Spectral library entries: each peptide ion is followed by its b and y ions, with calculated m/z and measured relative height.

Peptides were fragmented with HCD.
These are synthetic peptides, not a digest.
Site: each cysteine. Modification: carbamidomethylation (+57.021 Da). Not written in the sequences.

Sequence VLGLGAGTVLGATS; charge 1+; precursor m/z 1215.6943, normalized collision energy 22
881.55 999 [b10]
1009.60 965 [b12]
768.46 959 [b9]
1110.65 675 [b13]
1003.54 450 [y12]
833.44 395 [y10]
938.57 360 [b11]
669.39 337 [b8]
705.38 183 [y8]
776.41 117 [y9]
946.52 103 [y11]
511.32 63 [b6]
648.36 58 [y7]
547.31 55 [y6]
448.24 42 [y5]
568.35 40 [b7]
1116.63 24 [y13]
440.29 12 [b5]
383.27 8 [b4]

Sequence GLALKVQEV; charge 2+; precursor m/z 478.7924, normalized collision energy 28
786.47 999 [y7]
171.11 733 [b2]
715.43 448 [y6]
602.35 385 [y5]
242.15 371 [b3]
118.09 244 [y1]
839.50 200 [b8]
710.46 178 [b7]
582.40 108 [b6]
375.19 75 [y3]
355.23 71 [b4]
247.13 70 [y2]
474.26 61 [y4]
393.74 24 [y7++]
483.33 20 [b5]
420.25 11 [b8++]
355.73 7 [b7++]
450.28 4 [y8++]

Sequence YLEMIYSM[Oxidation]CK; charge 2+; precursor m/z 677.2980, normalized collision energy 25
1077.44 999 [y8]
704.27 724 [y5]
277.15 621 [b2]
948.40 546 [y7]
406.20 467 [b3]
817.36 401 [y6]
541.21 256 [y4]
537.24 228 [b4]
307.14 115 [y2]
650.32 105 [b5]
1190.53 99 [y9]
595.77 92 [y9++]
539.22 91 [y8++]
454.18 73 [y3]
813.39 33 [b6]
147.11 25 [y1]
474.70 23 [y7++]
409.18 18 [y6++]
1047.45 16 [b8]
352.64 14 [y5++]

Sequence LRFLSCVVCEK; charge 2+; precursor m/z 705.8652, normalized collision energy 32
436.19 999 [y3]
975.54 904 [b8]
876.48 751 [b7]
147.11 397 [y1]
777.41 350 [b6]
1264.62 350 [b10]
535.25 326 [y4]
276.16 299 [y2]
1135.58 286 [b9]
1141.54 149 [y9]
881.39 137 [y7]
438.74 133 [b7++]
270.19 111 [b2]
530.34 108 [b4]
389.21 84 [b6++]
617.38 75 [b5]
794.35 65 [y6]
994.47 65 [y8]
634.32 64 [y5]
488.28 57 [b8++]
417.26 42 [b3]
649.32 41 [y10++]
632.81 10 [b10++]

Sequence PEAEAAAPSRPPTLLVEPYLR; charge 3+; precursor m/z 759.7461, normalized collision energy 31
819.47 999 [y14++]
1026.07 798 [y19++]
890.51 791 [y16++]
227.10 766 [b2]
926.03 711 [y17++]
854.99 651 [y15++]
298.14 538 [b3]
990.55 383 [y18++]
427.18 361 [b4]
1090.59 267 [y20++]
548.32 244 [y4]
498.22 225 [b5]
569.26 177 [b6]
175.12 121 [y1]
1297.75 100 [y11]
640.29 89 [b7]
649.38 66 [y11++]
776.43 53 [y6]
677.36 52 [y5]
889.51 41 [y7]
751.40 33 [b15++]
727.43 23 [y12++]
490.74 21 [b10++]
638.32 20 [b13++]
770.95 18 [y13++]
694.86 15 [b14++]
980.48 15 [b10]
1200.70 12 [y10]
288.20 12 [y2]
865.46 11 [b17++]
274.66 8 [y4++]

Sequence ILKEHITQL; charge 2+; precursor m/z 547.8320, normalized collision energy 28
868.49 999 [y7]
482.28 455 [b8++]
734.46 435 [b6]
227.18 400 [b2]
981.57 349 [y8]
835.50 336 [b7]
491.29 297 [y8++]
621.37 261 [b5]
361.21 224 [y3]
260.16 217 [y2]
132.10 177 [y1]
434.75 160 [y7++]
740.39 138 [y6]
611.35 136 [y5]
963.56 118 [b8]
418.26 116 [b7++]
474.29 53 [y4]
484.31 47 [b4]
355.27 29 [b3]

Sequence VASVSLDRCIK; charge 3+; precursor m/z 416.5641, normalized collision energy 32
891.47 999 [y7]
539.29 533 [y9++]
446.24 435 [y7++]
574.81 411 [y10++]
171.11 235 [b2]
576.33 227 [y4]
495.77 226 [y8++]
691.36 213 [y5]
804.44 210 [y6]
147.11 169 [y1]
990.54 78 [y8]
402.72 56 [y6++]
258.14 34 [b3]
420.23 32 [y3]
260.20 29 [y2]
288.67 26 [y4++]
1077.57 18 [y9]
346.18 16 [y5++]